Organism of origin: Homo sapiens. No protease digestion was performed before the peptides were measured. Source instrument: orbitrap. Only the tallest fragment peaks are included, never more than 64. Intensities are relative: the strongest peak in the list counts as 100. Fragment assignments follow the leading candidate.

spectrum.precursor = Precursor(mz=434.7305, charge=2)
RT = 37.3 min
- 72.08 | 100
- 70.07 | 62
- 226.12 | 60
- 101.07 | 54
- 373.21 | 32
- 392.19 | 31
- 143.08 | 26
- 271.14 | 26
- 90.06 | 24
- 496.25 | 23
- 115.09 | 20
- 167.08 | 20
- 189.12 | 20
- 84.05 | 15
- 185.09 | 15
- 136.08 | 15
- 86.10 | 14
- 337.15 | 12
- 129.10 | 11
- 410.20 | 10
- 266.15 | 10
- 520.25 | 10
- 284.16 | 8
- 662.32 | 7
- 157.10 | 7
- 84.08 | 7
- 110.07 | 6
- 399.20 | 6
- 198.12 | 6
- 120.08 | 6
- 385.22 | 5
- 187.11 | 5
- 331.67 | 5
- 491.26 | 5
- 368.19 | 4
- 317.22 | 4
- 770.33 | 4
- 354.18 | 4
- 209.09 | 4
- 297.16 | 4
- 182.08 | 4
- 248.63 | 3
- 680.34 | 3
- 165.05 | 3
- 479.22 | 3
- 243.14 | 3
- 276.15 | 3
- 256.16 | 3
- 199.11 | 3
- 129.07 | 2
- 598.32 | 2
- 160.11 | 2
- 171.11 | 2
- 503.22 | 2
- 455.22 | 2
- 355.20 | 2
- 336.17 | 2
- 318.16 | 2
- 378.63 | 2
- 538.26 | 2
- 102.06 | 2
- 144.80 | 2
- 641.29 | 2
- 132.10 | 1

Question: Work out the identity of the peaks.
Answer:
70.07 → immonium P
72.08 → immonium V
84.05 → immonium Q-NH3
90.06 → y1
101.07 → immonium Q
115.09 → a2
143.08 → b2
157.10 → int(PS-CO)
167.08 → int(PS-H2O)
171.11 → y2-H2O
185.09 → int(PS)
187.11 → int(SV)
189.12 → y2
198.12 → int(QP-CO)
226.12 → int(QP)
243.14 → a3
266.15 → int(PSV-H2O)
271.14 → b3
276.15 → y3
284.16 → int(PSV)
297.16 → int(AQP)
354.18 → int(QPQ)
355.20 → y4-H2O
368.19 → b4
373.21 → y4
410.20 → int(PQPS)
479.22 → b5-NH3
496.25 → b5
598.32 → y6
662.32 → b7-H2O
680.34 → b7

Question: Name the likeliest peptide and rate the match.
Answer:
1. AAQPQPSVA | 0.99

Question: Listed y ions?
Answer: y1, y2, y3, y4 and y6.

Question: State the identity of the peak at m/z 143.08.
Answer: m/z 143.08 = b2; the first 2 residues (AA), charge 1+.

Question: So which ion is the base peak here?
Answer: Peak at m/z 72.08, assigned immonium V: the immonium ion of valine.